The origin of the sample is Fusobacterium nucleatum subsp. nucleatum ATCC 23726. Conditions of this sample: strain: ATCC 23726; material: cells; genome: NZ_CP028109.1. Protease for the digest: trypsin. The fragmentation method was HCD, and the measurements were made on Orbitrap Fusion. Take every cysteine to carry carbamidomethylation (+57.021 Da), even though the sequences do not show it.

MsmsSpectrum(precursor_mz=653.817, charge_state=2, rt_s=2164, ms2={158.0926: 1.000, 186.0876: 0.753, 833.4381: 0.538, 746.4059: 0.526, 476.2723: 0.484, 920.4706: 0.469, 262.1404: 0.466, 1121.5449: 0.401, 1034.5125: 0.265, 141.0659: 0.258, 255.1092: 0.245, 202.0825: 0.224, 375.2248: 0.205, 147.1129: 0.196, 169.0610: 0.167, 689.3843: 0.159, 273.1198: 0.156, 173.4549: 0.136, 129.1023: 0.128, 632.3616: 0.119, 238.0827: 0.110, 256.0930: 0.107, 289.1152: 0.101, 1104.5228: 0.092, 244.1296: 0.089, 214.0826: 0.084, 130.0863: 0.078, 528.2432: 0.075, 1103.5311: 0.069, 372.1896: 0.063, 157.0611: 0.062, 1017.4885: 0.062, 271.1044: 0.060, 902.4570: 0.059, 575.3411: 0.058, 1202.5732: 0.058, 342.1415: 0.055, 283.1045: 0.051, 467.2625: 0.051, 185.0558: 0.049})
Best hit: NASNSSGGGVTIDK, very strong, 99%
Modified residues: none
Molecular formula: C51H87N17O23
Calculated mass: 1305.6161 Da
Bond coverage: 12 of 13
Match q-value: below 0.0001
From protein: Outer membrane autotransporter barrel domain protein (HMPREF0397_0489, D5RBA4)
Location: 171-184
Taxon: Fusobacterium nucleatum
Measured neutral mass: 1305.619 Da
Order not fixed by the main ion series: N1-A2
Peak assignments:
| m/z | ion |
|---|---|
| 147.1129 | y1 |
| 262.1404 | y2 |
| 375.2248 | y3 |
| 476.2723 | y4 |
| 575.3411 | y5 |
| 632.3616 | y6 |
| 689.3843 | y7 |
| 746.4059 | y8 |
| 833.4381 | y9 |
| 920.4706 | y10 |
| 1034.5125 | y11 |
| 1121.5449 | y12 |
| 186.0876 | b2 |
| 273.1198 | b3 |
| 129.1023 | y1-H2O |
| 130.0863 | y1-NH3 |
| 244.1296 | y2-H2O |
| 902.4570 | y10-H2O |
| 1017.4885 | y11-NH3 |
| 1103.5311 | y12-H2O |
| 1104.5228 | y12-NH3 |
| 169.0610 | b2-NH3 |
| 255.1092 | b3-H2O |
| 256.0930 | b3-NH3 |
| 158.0926 | a2 |
| 202.0825 | int. SN |
| 271.1044 | int. SNS-H2O |
| 289.1152 | int. SNS |